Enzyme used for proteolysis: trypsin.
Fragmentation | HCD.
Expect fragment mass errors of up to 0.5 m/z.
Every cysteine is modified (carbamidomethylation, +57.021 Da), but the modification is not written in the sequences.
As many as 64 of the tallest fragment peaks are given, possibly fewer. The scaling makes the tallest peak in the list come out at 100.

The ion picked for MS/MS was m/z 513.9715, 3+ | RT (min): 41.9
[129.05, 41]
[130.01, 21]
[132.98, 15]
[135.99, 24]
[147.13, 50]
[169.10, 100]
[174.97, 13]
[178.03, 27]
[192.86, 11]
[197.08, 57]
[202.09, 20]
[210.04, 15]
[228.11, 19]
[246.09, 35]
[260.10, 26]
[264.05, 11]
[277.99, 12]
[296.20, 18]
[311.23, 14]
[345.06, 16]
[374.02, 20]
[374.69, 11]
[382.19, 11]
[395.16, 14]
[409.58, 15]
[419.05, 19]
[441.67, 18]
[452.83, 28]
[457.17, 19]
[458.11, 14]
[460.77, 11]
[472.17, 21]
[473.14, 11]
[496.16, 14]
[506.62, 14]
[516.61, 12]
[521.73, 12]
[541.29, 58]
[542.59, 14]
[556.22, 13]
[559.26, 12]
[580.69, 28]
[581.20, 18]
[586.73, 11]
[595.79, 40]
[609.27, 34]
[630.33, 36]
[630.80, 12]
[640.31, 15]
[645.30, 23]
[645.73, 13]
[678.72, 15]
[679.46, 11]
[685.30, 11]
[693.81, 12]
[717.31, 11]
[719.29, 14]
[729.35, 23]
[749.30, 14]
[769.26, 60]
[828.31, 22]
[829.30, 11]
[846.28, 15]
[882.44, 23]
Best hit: SPPILKSEEVTVIK (confidence 0.99)
Molecular formula: C70H122N16O22
Monoisotopic mass: 1538.8920 Da
Precursor error: +0.5 ppm
Matched intensity: 22%
Backbone bonds with an ion: 8 of 13
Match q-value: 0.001
Observed mass: 1538.893 Da
Order taken from the database: S1-P2, L5-S7, T11-V12
Peak labels:
b10++: 541.29
y1: 147.13
y1-H2O: 129.05
y11++: 630.33
y8++ or y12+++: 452.83
y2: 260.10
y12++: 678.72
y7++: 409.58
b4: 395.16
y5: 559.26
b3-H2O: 264.05